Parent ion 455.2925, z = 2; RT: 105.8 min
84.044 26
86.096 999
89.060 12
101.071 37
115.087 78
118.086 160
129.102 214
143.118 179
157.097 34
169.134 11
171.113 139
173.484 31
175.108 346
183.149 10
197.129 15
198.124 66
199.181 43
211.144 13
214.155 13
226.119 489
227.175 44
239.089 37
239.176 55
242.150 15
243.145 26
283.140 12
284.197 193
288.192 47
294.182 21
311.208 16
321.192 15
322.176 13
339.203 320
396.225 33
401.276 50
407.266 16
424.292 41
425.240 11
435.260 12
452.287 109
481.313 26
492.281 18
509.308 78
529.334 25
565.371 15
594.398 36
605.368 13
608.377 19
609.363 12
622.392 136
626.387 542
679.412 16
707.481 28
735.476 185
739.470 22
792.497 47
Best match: GLIPQLIGV
Confidence: 0.50
Could also be: GLLPQLLGV (0.50)
Fragment ions, taking the likeliest candidate:
immonium L/I: 86.10
y6: 626.39
internal-PQ: 226.12
y2: 175.11
internal-IPQ: 339.20
b3: 284.20
b7: 735.48
a2: 143.12
y1: 118.09
b2: 171.11
b6: 622.39
internal-LIPQ: 452.29
b5: 509.31
internal-PQ-CO: 198.12
y4: 401.28
b8: 792.50
y3: 288.19
internal-LI: 227.18
internal-LI-CO: 199.18
immonium Q: 101.07
a6: 594.40
y2-H2O: 157.10
a7: 707.48
immonium Q-NH3: 84.04
a5: 481.31
y5: 529.33
y7: 739.47
b5-NH3: 492.28
internal-QL: 242.15
internal-IP: 211.14
internal-QL-CO: 214.16
b6-NH3: 605.37
y6-NH3: 609.36
internal-IP-CO: 183.15

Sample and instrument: This sample is of Homo sapiens origin. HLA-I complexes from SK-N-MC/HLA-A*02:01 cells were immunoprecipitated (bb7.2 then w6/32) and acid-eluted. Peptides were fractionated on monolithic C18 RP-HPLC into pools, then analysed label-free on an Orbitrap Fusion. Sample details: run type: fraction series; strain: SK-N-MC expressing HLA-A*02:01; material: cells; health: Ewing sarcoma; treatment: interferon gamma; dose: 100 IU/mL; time: 24 h; extract: HLA class I peptides (bb7.2 immunoprecipitation); fraction: 6. There was no protease digestion in this experiment. Instrument: Orbitrap Fusion (fragmentation by HCD).